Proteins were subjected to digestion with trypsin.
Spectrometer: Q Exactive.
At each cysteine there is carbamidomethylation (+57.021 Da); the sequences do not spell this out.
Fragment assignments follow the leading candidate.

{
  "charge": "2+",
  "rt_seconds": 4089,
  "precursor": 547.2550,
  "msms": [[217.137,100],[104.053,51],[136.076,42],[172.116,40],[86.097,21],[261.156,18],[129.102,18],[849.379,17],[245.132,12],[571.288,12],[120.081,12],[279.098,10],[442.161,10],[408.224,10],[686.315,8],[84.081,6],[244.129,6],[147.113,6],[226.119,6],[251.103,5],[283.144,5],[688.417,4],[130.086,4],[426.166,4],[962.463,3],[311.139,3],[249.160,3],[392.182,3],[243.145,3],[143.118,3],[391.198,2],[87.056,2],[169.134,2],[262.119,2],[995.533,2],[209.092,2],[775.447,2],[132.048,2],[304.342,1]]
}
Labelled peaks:
147.113	y1 +K
261.156	y2 +N
408.224	y3 +F
571.288	y4 +Y
686.315	y5 +D
849.379	y6 +Y
962.463	y7 +L
245.132	b2 +ML
129.102	y1-H2O
130.086	y1-NH3
243.145	y2-H2O
244.129	y2-NH3
391.198	y3-NH3
217.137	a2
251.103	int(YD-CO)
262.119	int(FN)
279.098	int(YD)
283.144	int(YF-CO)
311.139	int(YF)
392.182	int(LYD)
426.166	int(DYF)
442.161	int(YDY)
84.081	imm(K-NH3)
86.097	imm(L/I)
87.056	imm(N)
104.053	imm(M)
120.081	imm(F)
136.076	imm(Y)
Proposed sequence: MLYDYFNK (99%)
Mods: none | Chemical formula: C52H72N10O14S | Monoisotopic mass: 1092.4950 Da | Precursor mass error: +0.4 ppm | Specificity: one end was not made by the enzyme | Stretches of unproven order: none